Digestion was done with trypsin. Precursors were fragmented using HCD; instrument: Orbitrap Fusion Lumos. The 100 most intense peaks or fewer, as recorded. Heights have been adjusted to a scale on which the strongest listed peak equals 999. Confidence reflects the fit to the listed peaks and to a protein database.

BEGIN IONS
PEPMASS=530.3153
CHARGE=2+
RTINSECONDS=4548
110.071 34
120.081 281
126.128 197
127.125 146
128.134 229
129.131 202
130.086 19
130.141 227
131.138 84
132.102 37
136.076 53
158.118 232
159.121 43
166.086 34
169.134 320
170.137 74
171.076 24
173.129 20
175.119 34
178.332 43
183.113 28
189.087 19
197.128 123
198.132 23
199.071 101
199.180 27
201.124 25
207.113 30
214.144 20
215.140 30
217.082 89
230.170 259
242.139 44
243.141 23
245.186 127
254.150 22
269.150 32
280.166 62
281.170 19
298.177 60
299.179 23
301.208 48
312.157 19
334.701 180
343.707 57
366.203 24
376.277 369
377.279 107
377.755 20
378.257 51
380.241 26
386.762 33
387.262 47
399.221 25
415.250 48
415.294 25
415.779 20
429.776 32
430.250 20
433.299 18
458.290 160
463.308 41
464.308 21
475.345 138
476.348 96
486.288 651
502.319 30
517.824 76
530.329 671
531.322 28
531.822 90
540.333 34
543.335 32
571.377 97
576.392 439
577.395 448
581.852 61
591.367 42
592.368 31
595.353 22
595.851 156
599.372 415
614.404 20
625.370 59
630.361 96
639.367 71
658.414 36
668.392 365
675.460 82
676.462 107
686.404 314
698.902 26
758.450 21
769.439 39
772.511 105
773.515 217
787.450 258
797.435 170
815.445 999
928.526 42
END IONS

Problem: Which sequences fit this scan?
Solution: (+229.16)-AGGAISELL (firm)

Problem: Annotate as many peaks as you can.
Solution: 132.10 = y1, 245.19 = y2, 301.21 = b1, 415.25 = b3, 486.29 = b4, 599.37 = b5, 686.40 = b6, 815.45 = b7, 928.53 = b8, 668.39 = b6-H2O, 797.44 = b7-H2O, 458.29 = a4, 571.38 = a5, 787.45 = a7, 230.17 = whole tag, 126.13 = reporter ion, 127.13 = reporter ion, 128.13 = reporter ion, 129.13 = reporter ion, 130.14 = reporter ion, 131.14 = reporter ion

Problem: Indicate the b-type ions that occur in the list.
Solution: b1, b3, b4, b5, b6, b7 and b8.